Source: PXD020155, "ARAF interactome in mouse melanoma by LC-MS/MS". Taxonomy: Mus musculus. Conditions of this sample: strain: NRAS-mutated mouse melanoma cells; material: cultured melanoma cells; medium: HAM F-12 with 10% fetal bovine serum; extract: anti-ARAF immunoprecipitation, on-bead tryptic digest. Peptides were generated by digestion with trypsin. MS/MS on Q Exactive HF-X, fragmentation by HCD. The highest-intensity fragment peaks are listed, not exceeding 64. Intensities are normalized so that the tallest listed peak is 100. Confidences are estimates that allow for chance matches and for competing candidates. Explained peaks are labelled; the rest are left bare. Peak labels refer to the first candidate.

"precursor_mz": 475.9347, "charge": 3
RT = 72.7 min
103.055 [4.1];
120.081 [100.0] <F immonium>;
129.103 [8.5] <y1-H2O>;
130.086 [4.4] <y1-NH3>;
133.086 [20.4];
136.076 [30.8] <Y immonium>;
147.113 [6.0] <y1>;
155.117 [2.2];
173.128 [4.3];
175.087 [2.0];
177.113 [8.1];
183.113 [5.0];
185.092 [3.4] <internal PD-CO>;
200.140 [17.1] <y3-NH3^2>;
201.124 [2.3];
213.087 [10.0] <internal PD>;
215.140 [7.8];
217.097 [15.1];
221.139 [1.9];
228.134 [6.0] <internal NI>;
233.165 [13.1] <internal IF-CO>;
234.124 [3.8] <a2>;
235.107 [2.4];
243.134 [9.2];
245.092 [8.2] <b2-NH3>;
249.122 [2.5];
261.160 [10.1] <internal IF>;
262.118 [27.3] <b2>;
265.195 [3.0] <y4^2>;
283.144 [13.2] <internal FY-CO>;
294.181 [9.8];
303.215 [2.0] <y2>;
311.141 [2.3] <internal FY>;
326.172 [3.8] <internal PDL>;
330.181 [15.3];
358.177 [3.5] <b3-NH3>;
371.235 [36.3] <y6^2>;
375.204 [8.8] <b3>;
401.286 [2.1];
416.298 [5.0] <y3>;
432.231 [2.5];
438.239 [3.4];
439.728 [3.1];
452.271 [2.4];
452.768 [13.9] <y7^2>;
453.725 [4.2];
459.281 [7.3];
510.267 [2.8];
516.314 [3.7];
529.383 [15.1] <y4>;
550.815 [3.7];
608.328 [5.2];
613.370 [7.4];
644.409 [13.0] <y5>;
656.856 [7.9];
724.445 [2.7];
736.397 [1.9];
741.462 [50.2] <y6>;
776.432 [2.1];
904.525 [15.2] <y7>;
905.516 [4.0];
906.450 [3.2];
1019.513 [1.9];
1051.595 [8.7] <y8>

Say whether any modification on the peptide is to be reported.
No, none.

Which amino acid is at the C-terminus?
It is lysine (K).

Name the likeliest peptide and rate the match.
FNIFYPDLIRK
Probability: 99%

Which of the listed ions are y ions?
y1, y2, y3, y4, y5, y6, y7 and y8.

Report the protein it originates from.
Splicing factor Cactin (Cactin, Q9CS00), residues 692 to 702.

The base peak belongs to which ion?
Ion F immonium is the peak at m/z 120.081: the immonium ion of phenylalanine.

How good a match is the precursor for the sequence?
Error in ppm: +0.5 (calculated m/z 475.9345).